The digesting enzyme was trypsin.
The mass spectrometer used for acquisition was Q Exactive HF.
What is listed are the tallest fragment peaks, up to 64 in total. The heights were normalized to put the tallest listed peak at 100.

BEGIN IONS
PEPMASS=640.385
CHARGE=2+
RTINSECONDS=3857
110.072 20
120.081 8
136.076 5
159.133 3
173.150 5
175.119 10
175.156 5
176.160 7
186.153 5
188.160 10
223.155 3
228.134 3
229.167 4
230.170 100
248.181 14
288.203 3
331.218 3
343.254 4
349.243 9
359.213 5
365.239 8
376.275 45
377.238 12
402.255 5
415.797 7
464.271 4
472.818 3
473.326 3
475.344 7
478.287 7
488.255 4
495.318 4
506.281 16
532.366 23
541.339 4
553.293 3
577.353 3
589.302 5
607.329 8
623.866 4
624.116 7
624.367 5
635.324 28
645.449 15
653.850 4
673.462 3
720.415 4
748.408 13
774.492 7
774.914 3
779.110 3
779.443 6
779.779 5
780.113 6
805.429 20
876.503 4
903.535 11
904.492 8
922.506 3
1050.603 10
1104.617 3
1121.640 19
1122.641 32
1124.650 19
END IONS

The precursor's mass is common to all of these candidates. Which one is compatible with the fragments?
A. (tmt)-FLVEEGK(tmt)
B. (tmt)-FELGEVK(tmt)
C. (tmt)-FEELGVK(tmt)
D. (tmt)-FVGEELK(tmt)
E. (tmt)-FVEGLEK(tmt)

Choose C, (tmt)-FEELGVK(tmt).

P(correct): 0.99
Explained peaks: 230.170 (cleaved tag), 376.275 (y1), 635.324 (b3), 532.366 (y3), 805.429 (b5), 506.281 (b2), 645.449 (y4), 748.408 (b4), 377.238 (b1), 903.535 (y6), 349.243 (a1), 904.492 (b6), 607.329 (a3), 120.081 (immonium F), 774.492 (y5), 478.287 (a2), 475.344 (y2), 876.503 (a6), 720.415 (a4)